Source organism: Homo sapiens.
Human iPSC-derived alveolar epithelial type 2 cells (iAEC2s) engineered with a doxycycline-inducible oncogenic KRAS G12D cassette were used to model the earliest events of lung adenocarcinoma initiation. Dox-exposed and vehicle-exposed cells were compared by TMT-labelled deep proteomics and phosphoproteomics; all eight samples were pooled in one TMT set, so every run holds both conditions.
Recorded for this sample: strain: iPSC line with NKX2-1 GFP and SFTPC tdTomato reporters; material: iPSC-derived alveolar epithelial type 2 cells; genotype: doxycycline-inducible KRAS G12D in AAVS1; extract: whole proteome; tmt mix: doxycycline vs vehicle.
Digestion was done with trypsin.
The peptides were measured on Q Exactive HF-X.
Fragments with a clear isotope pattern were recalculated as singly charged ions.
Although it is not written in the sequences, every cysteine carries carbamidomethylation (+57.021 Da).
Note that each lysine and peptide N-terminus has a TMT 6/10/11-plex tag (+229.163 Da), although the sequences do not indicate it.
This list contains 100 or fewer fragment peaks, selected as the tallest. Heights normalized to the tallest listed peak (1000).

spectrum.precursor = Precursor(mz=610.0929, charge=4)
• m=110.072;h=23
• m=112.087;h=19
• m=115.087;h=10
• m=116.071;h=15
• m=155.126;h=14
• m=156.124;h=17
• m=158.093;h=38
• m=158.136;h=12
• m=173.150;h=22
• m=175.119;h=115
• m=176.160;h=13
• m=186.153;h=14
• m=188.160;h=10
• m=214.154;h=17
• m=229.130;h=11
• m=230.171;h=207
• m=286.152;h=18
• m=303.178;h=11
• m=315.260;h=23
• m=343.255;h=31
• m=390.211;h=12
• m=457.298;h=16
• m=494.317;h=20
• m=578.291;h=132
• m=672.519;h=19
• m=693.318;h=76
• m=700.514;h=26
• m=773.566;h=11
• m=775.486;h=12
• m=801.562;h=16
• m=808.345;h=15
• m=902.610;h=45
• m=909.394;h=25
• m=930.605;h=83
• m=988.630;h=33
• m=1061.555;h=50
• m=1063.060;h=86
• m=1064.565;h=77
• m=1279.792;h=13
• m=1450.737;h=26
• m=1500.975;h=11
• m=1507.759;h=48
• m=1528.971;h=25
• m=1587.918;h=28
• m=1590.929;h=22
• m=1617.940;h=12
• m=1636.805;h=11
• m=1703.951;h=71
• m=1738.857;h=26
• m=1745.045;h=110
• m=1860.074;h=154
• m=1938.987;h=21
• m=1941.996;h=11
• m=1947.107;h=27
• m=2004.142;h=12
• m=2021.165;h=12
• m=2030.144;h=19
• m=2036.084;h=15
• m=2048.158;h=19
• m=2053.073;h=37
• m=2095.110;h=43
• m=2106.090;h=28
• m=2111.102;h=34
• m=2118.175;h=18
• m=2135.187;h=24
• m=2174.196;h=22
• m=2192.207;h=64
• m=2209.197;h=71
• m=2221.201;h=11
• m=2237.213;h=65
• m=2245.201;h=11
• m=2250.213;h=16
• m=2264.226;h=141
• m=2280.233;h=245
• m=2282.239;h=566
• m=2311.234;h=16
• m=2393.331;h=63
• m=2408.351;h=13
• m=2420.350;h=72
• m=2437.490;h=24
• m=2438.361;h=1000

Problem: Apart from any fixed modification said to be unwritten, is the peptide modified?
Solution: Modifications to report: none.

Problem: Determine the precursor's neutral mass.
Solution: 2436.342 Da, obtained as 4 × (m/z − 1.00728).

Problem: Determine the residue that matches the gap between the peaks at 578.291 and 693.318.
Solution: For a gap of 115.027, the match is aspartate (D), with residue mass 115.027.

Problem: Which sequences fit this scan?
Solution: LKTEGPSKTDDSTSGAR (confidence 99%)

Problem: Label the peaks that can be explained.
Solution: 175.12 -> y1 +R | 303.18 -> y3 +GA | 390.21 -> y4 +S | 578.29 -> y6 +ST | 693.32 -> y7 +D | 808.35 -> y8 +D | 909.39 -> y9 +T | 1450.74 -> y12 +PSK | 1507.76 -> y13 +G | 1636.81 -> y14 +E | 2095.11 -> y16 +KT | 343.26 -> b1 +L | 700.51 -> b2 +K | 801.56 -> b3 +T | 930.61 -> b4 +E | 494.32 -> b5^2 +G | 1528.97 -> b8 +PSK | 1745.05 -> b10 +TD | 1860.07 -> b11 +D | 1947.11 -> b12 +S | 2048.16 -> b13 +T | 2135.19 -> b14 +S | 2192.21 -> b15 +G | 158.09 -> y1-NH3 | 229.13 -> y2-NH3 | 286.15 -> y3-NH3 | 457.30 -> b4-NH3^2 | 2030.14 -> b13-H2O | 2118.18 -> b14-NH3 | 2174.20 -> b15-H2O | 315.26 -> a1 | 672.52 -> a2 | 773.57 -> a3 | 902.61 -> a4 | 1500.98 -> a8 | 112.09 -> imm R-NH3 | 230.17 -> whole tag

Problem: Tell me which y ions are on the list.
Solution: y1, y3, y4, y6, y7, y8, y9, y12, y13, y14 and y16.

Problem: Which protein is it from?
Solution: Zinc finger CCCH domain-containing protein 11A (ZC3H11A, O75152), residues 380 to 396; the same sequence is also encoded elsewhere (other genes: 2).